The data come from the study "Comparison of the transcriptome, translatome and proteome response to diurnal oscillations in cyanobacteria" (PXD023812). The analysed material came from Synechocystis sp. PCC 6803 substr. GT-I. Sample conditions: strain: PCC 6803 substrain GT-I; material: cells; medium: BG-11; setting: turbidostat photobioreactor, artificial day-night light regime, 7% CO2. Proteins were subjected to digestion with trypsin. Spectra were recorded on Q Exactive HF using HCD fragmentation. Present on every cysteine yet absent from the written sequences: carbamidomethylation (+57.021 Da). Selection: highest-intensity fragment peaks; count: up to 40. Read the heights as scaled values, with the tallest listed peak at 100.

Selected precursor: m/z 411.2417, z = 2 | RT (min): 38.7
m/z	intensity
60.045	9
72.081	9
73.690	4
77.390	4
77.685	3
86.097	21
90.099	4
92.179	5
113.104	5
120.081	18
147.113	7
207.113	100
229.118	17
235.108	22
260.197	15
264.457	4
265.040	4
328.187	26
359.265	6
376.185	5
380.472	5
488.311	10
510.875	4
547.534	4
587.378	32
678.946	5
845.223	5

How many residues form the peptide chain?
A total of 7 residues.

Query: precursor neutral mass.
820.469 Da [(m/z − 1.00728) × 2].

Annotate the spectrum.
y1 = 147.113, y2 = 260.197, y3 = 359.265, y4 = 488.311, y5 = 587.378, b2 = 235.108, a1 = 60.045, a2 = 207.113, int. VE = 229.118, int. VEV = 328.187, int. FVE = 376.185, Imm-V = 72.081, Imm-L/I = 86.097, Imm-F = 120.081

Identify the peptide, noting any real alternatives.
SFVEVLK
Confidence in the match: 0.99

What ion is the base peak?
The annotation at m/z 207.113 is a2, which stands for the first 2 residues (SF), charge 1+, minus CO.